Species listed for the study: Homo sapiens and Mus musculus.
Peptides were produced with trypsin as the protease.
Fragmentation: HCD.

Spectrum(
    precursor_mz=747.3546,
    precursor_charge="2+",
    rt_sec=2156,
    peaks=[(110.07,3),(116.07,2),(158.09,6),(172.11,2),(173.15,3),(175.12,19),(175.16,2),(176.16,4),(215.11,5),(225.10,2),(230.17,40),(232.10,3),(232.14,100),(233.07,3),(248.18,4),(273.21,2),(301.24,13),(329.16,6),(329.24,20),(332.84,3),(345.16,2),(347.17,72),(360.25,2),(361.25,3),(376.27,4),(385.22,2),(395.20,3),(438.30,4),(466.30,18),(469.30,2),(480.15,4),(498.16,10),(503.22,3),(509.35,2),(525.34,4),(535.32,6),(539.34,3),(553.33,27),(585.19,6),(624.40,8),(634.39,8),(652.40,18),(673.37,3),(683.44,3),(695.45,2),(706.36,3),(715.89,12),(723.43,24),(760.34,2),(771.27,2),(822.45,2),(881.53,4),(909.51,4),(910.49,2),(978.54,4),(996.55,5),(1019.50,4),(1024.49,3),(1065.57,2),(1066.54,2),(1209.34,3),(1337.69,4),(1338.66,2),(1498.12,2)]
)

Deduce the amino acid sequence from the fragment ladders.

The precursor, m/z 747.3546 with charge state 2+, has neutral mass 1492.695 Da.

The y ions, taken from the C-terminus, build up from water plus a proton (19.018):
y1 175.12: +156.10 = R
y2 232.14: +57.02 = G
y3 347.17: +115.03 = D
y4 498.16: +150.99 = C(+47.98)
y5 585.19: +87.03 = S
y6 771.27: +186.08 = W
End of the y ladder to MH+: 722.43 = unidentified residues

The b ladder begins at 1.007 (a proton) and is read from the N-terminus:
b1 329.24: +328.23 = V with the terminal +229.16
b2 466.30: +137.06 = H
b3 553.33: +87.03 = S
b4 652.40: +99.07 = V
b5 723.43: +71.03 = A
b6 909.51: +186.08 = W
b7 996.55: +87.04 = S

This spectrum was matched to [TMT6plex]-VHSVAWSC[Trioxidation]DGR, which has a computed mass of 1492.693 Da.

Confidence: 90%
Fragment annotation: immonium H at 110.07, y_1-17 at 158.09, y_1 at 175.12, y_2-17 at 215.11, int. HS at 225.10, whole tag at 230.17, y_2 at 232.14, a_1 at 301.24, y_3-18 at 329.16, b_1 at 329.24, int. AWS at 345.16, y_3 at 347.17, int. HSVA at 395.20, a_2 at 438.30, b_2 at 466.30, y_4-18 at 480.15, y_4 at 498.16, a_3 at 525.34, b_3-18 at 535.32, b_3 at 553.33, y_5 at 585.19, a_4 at 624.40, b_4-18 at 634.39, b_4 at 652.40, b_5 at 723.43, y_6 at 771.27, b_6 at 909.51, b_7-18 at 978.54, b_7 at 996.55